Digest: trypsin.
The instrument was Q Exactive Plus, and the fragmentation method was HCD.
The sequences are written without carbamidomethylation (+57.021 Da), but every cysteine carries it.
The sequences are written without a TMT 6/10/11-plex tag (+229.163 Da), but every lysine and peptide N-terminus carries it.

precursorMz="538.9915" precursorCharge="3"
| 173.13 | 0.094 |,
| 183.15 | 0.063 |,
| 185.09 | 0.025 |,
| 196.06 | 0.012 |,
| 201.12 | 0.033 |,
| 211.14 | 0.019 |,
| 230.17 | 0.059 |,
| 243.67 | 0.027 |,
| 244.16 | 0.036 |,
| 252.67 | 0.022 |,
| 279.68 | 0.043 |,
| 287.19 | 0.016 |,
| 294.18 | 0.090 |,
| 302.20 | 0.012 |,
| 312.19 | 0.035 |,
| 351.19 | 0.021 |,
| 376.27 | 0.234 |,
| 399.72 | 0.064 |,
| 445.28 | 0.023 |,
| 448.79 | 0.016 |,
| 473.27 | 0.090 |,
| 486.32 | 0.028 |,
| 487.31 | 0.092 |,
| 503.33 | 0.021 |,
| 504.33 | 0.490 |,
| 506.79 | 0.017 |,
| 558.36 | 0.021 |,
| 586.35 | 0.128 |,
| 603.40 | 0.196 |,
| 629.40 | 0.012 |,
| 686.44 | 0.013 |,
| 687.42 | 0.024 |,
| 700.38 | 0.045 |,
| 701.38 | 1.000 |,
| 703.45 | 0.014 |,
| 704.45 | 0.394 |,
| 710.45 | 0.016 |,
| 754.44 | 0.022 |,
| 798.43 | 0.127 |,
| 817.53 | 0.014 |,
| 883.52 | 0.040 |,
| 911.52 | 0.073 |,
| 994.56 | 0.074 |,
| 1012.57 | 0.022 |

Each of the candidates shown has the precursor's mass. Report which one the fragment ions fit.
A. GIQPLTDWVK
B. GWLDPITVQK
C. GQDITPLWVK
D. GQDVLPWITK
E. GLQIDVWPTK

Result: B, GWLDPITVQK. b and y ions matched to peaks: 2 for A, 14 for B, 2 for C, 2 for D and 2 for E.

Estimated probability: 99%
Fragment ions: y1 376.27; y2 504.33; y2++ 252.67; y3 603.40; y3++ 302.20; y4 704.45; y5 817.53; b1 287.19; b2 473.27; b3 586.35; b4 701.38; b5 798.43; b6 911.52; b7 1012.57; y2-H2O 486.32; y2-NH3 487.31; y2-NH3++ 244.16; y4-H2O 686.44; y4-NH3 687.42; y6-H2O++ 448.79; b7-H2O 994.56; a2 445.28; a3 558.36; a6 883.52; int TV-CO 173.13; int PI-CO 183.15; int TV 201.12; int PI 211.14; int PIT-H2O 294.18; int PIT 312.19; tag ion 230.17